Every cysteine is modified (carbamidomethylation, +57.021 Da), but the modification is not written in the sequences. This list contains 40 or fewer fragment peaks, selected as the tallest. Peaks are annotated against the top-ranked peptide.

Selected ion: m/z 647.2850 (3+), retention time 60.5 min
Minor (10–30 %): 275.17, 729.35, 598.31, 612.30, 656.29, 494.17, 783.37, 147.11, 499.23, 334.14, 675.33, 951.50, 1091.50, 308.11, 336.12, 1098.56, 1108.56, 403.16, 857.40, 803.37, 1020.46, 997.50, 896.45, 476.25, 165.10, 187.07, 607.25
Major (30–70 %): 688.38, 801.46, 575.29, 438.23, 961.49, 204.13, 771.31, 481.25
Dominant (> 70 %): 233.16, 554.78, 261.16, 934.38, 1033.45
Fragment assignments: 336.12 [b3], 675.33 [y5], 729.35 [y12^2], 803.37 [y6]
Best hit: DGYM(ox)PGHYSLQNWEAR
Confidence in the match: 90%
Monoisotopic mass: 1938.8319 Da
Matched intensity: 5%
Bonds covered: 4 of 15
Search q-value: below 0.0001
Source protein: Glutathione synthetase (GSS, Q5EAC2)
Species: Bos taurus
Observed mass: 1938.833 Da
Stretches of unproven order: D1-Y3, P5-L10, N12-R16
Likely also present: FLVYDYDSSGK/2 at m/z 647.30, with 147.11 [y1], 204.13 [y2], 261.16 [b2], 656.29 [y6], 771.31 [y7], 934.38 [y8], 1033.45 [y9]

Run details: This one is from Bos taurus. Recorded for this sample: material: hypothalamic arcuate nucleus. The digestion used trypsin. Fragmentation was carried out by HCD, with Q Exactive HF as the instrument.